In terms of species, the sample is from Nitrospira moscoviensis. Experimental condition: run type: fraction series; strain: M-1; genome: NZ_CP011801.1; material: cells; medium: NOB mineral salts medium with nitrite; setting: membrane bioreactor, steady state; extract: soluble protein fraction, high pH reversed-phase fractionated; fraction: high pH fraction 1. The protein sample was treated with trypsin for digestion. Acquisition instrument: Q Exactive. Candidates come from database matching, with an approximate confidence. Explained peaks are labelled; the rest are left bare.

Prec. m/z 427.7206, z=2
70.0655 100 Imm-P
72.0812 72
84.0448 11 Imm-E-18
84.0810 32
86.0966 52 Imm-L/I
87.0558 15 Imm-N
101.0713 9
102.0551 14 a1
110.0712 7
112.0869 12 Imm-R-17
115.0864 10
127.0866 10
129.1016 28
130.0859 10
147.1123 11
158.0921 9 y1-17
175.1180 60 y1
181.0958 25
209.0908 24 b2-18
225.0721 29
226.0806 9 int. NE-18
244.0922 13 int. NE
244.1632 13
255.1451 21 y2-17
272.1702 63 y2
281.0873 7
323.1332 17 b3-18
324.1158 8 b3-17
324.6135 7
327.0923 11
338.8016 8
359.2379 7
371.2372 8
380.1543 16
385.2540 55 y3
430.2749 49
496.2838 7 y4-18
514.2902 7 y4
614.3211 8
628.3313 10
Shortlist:
- EPNELPR (confidence 0.99)
Modified residues: none; Molecular formula: C36H59N11O13; Calculated mass: 853.4294 Da; Share of listed intensity explained: 56%; Cleavages seen: 4 of 6; Measured neutral mass: 853.427 Da